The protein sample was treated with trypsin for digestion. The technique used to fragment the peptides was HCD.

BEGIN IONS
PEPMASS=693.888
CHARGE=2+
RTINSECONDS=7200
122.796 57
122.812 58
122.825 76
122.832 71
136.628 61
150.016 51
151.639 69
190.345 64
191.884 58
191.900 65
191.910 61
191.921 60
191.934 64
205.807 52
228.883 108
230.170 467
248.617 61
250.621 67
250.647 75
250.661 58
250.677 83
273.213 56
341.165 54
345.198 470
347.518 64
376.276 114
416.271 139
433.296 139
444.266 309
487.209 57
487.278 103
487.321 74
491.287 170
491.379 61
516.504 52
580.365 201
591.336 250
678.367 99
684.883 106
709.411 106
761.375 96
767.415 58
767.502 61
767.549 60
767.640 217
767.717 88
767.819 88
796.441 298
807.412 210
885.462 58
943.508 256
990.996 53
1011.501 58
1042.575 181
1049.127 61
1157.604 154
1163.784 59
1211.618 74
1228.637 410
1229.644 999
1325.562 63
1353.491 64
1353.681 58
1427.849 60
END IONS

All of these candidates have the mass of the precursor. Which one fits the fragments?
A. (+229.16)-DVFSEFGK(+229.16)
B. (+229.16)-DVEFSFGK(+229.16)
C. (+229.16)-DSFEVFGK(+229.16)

A ((+229.16)-DVFSEFGK(+229.16)). Compare the matched b and y ions: 13 for A, 9 for B and 7 for C.

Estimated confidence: 99%
Peak labels: 376.28 y1 | 433.30 y2 | 580.37 y3 | 709.41 y4 | 796.44 y5 | 943.51 y6 | 1042.58 y7 | 345.20 b1 | 444.27 b2 | 591.34 b3 | 678.37 b4 | 807.41 b5 | 1011.50 b7 | 416.27 a2 | 684.88 precursor-H2O^2 | 230.17 cleaved tag